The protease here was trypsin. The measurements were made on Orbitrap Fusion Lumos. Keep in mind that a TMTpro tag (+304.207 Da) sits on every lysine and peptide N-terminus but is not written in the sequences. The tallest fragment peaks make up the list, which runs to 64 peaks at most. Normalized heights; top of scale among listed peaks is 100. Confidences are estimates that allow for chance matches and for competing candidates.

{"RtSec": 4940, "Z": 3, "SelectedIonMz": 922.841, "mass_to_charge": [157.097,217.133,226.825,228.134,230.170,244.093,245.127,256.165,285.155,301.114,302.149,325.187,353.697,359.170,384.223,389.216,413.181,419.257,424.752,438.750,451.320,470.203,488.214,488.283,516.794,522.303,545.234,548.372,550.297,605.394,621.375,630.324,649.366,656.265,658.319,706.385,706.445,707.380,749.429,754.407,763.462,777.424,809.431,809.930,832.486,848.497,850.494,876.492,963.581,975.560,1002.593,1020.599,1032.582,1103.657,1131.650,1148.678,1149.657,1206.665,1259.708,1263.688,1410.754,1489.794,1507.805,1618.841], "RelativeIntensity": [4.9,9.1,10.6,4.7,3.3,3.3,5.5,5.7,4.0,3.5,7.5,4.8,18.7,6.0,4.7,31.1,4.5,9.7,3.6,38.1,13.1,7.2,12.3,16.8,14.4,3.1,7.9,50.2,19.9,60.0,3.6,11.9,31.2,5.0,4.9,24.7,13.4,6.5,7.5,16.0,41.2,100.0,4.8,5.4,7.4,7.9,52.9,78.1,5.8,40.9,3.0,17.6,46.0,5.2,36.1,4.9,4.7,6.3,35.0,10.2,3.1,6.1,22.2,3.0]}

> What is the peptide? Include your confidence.
NMVGAVVGVQPFGGEGLSGTGPK
Match probability: 99%

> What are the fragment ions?
- int VG, 157.097
- int PF-CO, 217.133
- int VQ, 228.134
- int GGE, 244.093
- int PF, 245.127
- int VVG, 256.165
- int GVQ, 285.155
- int GGEG, 301.114
- int PFG, 302.149
- int VQP, 325.187
- int PFGG, 359.170
- int VGVQ, 384.223
- b1, 419.257
- y1, 451.320
- int PFGGE, 488.214
- a2, 522.303
- int PFGGEG, 545.234
- y2, 548.372
- b2, 550.297
- y3, 605.394
- a3, 621.375
- b3, 649.366
- b4, 706.385
- y4, 706.445
- a5, 749.429
- y13(2+), 754.407
- y5, 763.462
- b5, 777.424
- y14-H2O(2+), 809.431
- y14-NH3(2+), 809.930
- y6-H2O, 832.486
- a6, 848.497
- y6, 850.494
- b6, 876.492
- y7, 963.581
- b7, 975.560
- y8-H2O, 1002.593
- y8, 1020.599
- b8, 1032.582
- a9, 1103.657
- b9, 1131.650
- y10, 1206.665
- b10, 1259.708
- y11, 1263.688
- y12, 1410.754
- y13-H2O, 1489.794
- y13, 1507.805
- y14-NH3, 1618.841